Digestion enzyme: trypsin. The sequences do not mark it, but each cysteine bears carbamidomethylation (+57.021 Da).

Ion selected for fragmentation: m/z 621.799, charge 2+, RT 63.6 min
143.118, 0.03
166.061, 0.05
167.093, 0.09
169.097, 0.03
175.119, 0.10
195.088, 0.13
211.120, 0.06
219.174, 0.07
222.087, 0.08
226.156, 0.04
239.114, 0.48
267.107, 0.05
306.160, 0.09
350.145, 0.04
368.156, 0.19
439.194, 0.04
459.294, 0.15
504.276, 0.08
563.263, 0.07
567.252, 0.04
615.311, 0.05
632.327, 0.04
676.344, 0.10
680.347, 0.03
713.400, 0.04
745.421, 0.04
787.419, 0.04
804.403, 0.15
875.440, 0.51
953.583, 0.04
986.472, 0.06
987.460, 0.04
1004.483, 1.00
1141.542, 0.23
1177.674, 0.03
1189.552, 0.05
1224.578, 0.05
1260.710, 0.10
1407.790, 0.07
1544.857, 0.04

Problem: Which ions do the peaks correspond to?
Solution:
1004.483,y8
875.440,y7
239.114,b2
1141.542,y9
368.156,b3
804.403,y6
676.344,y5
175.119,y1
306.160,y2
563.263,y4
211.120,a2
986.472,y8-18
267.107,internal HE
350.145,b3-18
987.460,y8-17
439.194,b4
567.252,b5

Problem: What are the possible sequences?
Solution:
1. THEAQIQEMR (firm)
Apparently also in the isolation window: IGYPKPALLHSTFFPALQGAQTK, 4+, precursor 622.10. Ions: y5 504.276, y7 745.421, b9 953.583, b11 1177.674